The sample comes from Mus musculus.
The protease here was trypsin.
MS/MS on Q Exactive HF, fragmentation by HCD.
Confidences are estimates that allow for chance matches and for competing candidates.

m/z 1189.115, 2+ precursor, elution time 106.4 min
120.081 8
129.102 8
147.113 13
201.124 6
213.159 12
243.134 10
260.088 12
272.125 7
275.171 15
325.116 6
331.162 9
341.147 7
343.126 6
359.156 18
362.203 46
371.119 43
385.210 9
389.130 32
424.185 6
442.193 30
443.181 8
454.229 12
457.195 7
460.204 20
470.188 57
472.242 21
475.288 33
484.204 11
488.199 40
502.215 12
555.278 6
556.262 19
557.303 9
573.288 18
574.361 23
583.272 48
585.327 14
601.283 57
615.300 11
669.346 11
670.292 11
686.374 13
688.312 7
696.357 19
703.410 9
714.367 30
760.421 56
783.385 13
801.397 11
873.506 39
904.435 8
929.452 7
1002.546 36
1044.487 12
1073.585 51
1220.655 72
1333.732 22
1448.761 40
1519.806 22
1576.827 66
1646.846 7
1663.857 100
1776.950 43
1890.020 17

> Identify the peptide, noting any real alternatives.
ESGDVLLSGADIFAELGEVISGAK (confidence 99%)

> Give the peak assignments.
120.081 = imm F; 129.102 = y1-H2O; 147.113 = y1; 201.124 = y2-NH3; 213.159 = internal-VL; 243.134 = internal-EL; 260.088 = internal-SGD; 272.125 = internal-GDV; 275.171 = y3; 359.156 = internal-SGDV; 362.203 = y4; 371.119 = b4-H2O; 385.210 = internal-GDVL; 389.130 = b4; 460.204 = a5; 470.188 = b5-H2O; 475.288 = y5; 488.199 = b5; 573.288 = a6; 574.361 = y6; 583.272 = b6-H2O; 601.283 = b6; 686.374 = y7-NH3; 696.357 = b7-H2O; 714.367 = b7; 760.421 = y8; 783.385 = b8-H2O; 801.397 = b8; 873.506 = y9; 929.452 = b10; 1002.546 = y10; 1044.487 = b11; 1073.585 = y11; 1220.655 = y12; 1333.732 = y13; 1448.761 = y14; 1519.806 = y15; 1576.827 = y16; 1646.846 = y17-NH3; 1663.857 = y17; 1776.950 = y18; 1890.020 = y19

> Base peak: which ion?
The m/z 1663.857 peak is y17, meaning the last 17 residues (SGADIFAELGEVISGAK), charge 1+.

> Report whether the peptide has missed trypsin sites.
None present.

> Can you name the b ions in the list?
b4, b5, b6, b7, b8, b10 and b11.